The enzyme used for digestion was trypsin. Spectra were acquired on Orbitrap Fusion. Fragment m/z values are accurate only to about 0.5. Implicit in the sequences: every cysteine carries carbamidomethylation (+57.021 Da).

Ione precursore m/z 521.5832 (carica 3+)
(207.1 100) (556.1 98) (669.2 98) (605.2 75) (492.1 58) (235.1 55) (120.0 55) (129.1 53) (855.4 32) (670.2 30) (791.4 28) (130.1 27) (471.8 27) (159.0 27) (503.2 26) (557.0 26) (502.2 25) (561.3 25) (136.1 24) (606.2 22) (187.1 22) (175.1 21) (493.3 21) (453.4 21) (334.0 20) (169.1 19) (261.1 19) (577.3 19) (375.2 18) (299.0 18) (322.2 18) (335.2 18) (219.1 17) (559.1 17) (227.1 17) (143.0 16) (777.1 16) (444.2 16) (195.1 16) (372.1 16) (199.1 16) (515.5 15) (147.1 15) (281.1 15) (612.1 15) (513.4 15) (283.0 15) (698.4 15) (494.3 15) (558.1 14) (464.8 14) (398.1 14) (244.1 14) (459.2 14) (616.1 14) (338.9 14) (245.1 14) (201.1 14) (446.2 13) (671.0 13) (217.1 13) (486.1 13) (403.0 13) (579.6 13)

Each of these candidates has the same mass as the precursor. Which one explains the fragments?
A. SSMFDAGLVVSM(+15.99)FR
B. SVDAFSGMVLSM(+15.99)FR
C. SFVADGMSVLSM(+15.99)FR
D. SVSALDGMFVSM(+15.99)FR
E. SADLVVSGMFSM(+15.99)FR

It is C, SFVADGMSVLSM(+15.99)FR. Matched b and y ions per candidate: 5 for A, 7 for B, 11 for C, 5 for D and 7 for E.

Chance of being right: 99%
Assignments:
- y1, 175.1
- y2, 322.2
- y4, 556.1
- y5, 669.2
- y7, 855.4
- y10++, 579.6
- b6, 577.3
- b8++, 398.1
- a2, 207.1
- a5, 492.1
- b2 or y3++, 235.1
- parent-H2O+++, 515.5
- immonium F, 120.0
- y4 13C, 557.0
- y5 13C, 670.2